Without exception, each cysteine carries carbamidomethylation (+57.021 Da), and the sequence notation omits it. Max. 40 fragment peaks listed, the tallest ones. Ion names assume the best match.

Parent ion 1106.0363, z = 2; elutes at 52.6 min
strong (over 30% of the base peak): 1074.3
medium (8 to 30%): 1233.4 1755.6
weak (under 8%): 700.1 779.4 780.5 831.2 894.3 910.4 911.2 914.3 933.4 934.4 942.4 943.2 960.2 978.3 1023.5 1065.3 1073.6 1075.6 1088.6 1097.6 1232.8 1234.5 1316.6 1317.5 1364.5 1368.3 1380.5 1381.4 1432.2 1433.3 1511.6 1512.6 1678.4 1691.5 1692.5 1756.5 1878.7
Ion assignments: 779.4 y7, 894.3 y8, 1233.4 y11, 1380.5 y12, 1511.6 y13, 1755.6 y15, 942.4 y16++, 978.3 b8, 1317.5 b11, 780.5 y7 M+1, 1234.5 y11 M+1, 1381.4 y12 M+1, 1512.6 y13 M+1, 1756.5 y15 M+1
Likeliest peptide: (pyro)-QTDKPFMM(ox)PIEDVFSITGR
Confidence: 60%
Not ruled out: (pyro)-QTDKPFM(ox)MPIEDVFSITGR (confidence 40%)
Source protein: Elongation factor Tu (tuf, A0A2T5IP87)
Residues: 206-224
Neutral mass: 2210.058 Da

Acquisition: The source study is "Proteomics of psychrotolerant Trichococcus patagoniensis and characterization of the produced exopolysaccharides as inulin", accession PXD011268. The sample analysed here came from Trichococcus patagoniensis. Recorded for this sample: strain: DSM 18806T; material: cells; treatment: growth at 30 °C; extract: French press lysate, in-gel tryptic digest; fraction: gel slice b. Proteins were proteolysed with trypsin. Instrument: LTQ Orbitrap (fragmentation by CID). The fragment scans are low resolution (about ±0.5 m/z).